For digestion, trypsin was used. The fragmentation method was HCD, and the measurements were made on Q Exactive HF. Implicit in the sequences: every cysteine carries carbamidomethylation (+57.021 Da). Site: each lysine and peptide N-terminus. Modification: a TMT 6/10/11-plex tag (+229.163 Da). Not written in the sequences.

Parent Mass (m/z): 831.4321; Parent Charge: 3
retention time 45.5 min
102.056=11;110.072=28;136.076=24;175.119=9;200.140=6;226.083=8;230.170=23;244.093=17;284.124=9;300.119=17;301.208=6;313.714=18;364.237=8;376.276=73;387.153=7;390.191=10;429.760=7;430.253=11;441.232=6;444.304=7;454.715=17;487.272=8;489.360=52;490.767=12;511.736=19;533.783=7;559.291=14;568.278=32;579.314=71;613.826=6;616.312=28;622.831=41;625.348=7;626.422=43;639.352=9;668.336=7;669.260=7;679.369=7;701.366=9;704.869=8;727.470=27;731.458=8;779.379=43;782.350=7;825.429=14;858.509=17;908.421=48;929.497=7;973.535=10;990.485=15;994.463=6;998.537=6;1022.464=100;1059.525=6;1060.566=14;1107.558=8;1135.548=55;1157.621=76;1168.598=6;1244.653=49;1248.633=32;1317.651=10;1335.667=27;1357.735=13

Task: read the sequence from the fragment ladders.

From precursor m/z 831.4321 and charge 3+, the neutral mass comes to 2491.274 Da.

Start at 19.018 (water plus a proton) and follow the y series from the C-terminus:
y1 376.276: +357.258 = K(+229.16)
y2 489.360: +113.084 = L/I
y3 626.422: +137.062 = H
y4 727.470: +101.048 = T
y5 858.509: +131.039 = M
y6 973.535: +115.026 = D
y7 1060.566: +87.031 = S
y8 1157.621: +97.055 = P
y9 1244.653: +87.032 = S
y10 1357.735: +113.082 = L/I
Step from the final y ion to the whole peptide (MH+): 1134.55 = unidentified residues

From a start of one proton (1.007), the b ions read from the N-terminal end:
b1 301.208: +300.201 = A with the terminal +229.16
b2 430.253: +129.045 = E
b3 559.291: +129.038 = E
b4 616.312: +57.021 = G
b5 779.379: +163.067 = Y
b6 908.421: +129.042 = E
b7 1022.464: +114.043 = N
b8 1135.548: +113.084 = L/I
b9 1248.633: +113.085 = L/I
b10 1335.667: +87.034 = S

Peptide: AEEGYENLLSPSDMTHIK | calculated mass: 2491.267 Da. Caveat: nothing in these steps tells L from I.

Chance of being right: 0.99
What each peak is:
102.056 immonium E
110.072 immonium H
136.076 immonium Y
226.083 EN-H2O internal
230.170 cleaved tag
244.093 EN internal
300.119 PSD internal
301.208 b1
313.714 y3^2
364.237 y4^2
376.276 y1
387.153 SPSD internal
429.760 y5^2
430.253 b2
487.272 y6^2
489.360 y2
559.291 b3
579.314 y8^2
613.826 y9-H2O^2
616.312 b4
622.831 y9^2
626.422 y3
679.369 y10^2
727.470 y4
779.379 b5
825.429 precursor-H2O^3
858.509 y5
908.421 b6
973.535 y6
994.463 a7
1022.464 b7
1060.566 y7
1107.558 a8
1135.548 b8
1157.621 y8
1244.653 y9
1248.633 b9
1317.651 b10-H2O
1335.667 b10
1357.735 y10